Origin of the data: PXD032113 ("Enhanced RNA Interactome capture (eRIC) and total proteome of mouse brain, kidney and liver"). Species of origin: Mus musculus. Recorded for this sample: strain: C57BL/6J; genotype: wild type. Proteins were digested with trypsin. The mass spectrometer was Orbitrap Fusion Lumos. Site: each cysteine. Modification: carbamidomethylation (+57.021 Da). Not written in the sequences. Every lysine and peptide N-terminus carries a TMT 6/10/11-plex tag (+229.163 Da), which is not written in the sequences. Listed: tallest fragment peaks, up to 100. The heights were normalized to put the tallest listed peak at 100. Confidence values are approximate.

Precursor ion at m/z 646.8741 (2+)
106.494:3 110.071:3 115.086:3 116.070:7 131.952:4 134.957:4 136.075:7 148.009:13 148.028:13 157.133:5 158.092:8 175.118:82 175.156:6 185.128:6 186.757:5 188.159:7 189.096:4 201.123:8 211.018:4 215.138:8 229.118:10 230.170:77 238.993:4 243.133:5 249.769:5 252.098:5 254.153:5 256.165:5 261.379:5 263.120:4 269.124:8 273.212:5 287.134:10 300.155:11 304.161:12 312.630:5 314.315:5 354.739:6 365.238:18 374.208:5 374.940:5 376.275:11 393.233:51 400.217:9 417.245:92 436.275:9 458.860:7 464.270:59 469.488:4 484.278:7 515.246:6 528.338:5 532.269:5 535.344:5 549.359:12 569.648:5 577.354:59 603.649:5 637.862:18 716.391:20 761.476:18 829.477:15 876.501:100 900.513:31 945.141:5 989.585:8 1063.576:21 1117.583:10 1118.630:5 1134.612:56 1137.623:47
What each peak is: y1 +R at 175.118, y2 +E at 304.161, y3 +L at 417.245, y4 +D at 532.269, y6 +AL at 716.391, y7 +I at 829.477, b2 +FS at 464.270, b3 +I at 577.354, b5 +AL at 761.476, b6 +D at 876.501, b7 +L at 989.585, b8 +E at 1118.630, y1-NH3 at 158.092, y2-NH3 at 287.134, y3-NH3 at 400.217, y4-NH3 at 515.246, a2 at 436.275, a3 at 549.359, parent-H2O++ at 637.862, int(IA-CO) at 157.133, int(IA) at 185.128, int(SI) at 201.123, int(LE-CO) at 215.138, int(LD) at 229.118, int(LE) at 243.133, int(ALD) at 300.155, whole tag at 230.170
Candidate: FSIALDLER
Confidence: 60%
Alternatives: FSIALDELR [15%]; something unlisted [25%]
Two adjacent residues could be the other way round.